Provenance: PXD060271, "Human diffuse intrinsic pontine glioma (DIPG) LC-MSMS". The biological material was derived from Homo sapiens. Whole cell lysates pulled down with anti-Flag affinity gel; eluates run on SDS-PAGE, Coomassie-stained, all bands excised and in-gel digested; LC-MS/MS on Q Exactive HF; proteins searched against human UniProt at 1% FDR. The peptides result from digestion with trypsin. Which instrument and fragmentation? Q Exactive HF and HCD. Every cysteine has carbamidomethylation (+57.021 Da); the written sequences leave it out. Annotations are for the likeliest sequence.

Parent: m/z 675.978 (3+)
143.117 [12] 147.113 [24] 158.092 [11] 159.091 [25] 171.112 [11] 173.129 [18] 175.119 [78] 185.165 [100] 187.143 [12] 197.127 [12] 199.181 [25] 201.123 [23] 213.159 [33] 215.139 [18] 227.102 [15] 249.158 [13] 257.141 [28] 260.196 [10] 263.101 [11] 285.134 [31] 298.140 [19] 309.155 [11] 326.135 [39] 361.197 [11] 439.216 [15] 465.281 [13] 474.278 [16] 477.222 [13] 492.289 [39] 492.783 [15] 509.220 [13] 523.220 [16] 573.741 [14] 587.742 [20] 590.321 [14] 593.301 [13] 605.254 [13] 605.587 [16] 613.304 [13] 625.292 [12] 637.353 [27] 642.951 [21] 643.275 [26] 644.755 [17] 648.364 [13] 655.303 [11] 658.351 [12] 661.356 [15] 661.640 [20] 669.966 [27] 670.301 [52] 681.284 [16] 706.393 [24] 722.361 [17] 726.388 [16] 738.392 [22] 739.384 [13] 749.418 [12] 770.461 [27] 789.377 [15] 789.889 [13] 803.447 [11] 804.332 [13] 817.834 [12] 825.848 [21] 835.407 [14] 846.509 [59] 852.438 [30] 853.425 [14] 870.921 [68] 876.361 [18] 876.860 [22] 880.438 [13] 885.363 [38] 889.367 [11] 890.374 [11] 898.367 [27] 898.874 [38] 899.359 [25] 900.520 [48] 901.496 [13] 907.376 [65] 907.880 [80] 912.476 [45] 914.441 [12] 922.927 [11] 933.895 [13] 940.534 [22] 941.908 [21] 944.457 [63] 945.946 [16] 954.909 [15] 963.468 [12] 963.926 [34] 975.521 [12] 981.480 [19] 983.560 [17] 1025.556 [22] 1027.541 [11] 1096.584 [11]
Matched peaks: 175.119 [y1 +R], 361.197 [y2 +W], 474.278 [y3 +L], 637.353 [y4 +Y], 738.392 [y5 +T], 852.438 [y6 +N], 981.480 [y7 +E], 825.848 [y13^2], 907.376 [y14^2 +Y], 605.254 [y14^3], 963.926 [y15^2 +L], 642.951 [y15^3], 213.159 [b2 +VL], 158.092 [y1-NH3], 835.407 [y6-NH3], 963.468 [y7-H2O], 898.367 [y14-H2O^2], 898.874 [y14-NH3^2], 954.909 [y15-H2O^2], 185.165 [a2], 669.966 [precursor-H2O^3], 670.301 [precursor-NH3^3], 159.091 [Imm-W], 605.587 [y14^3 13C], 907.880 [y14^2 13C]
Call: VLYSNMLGEENTYLWR plus a potassium ion in place of a proton (+37.956 Da), site not determined
Probability: 90%
Protein's organism: Homo sapiens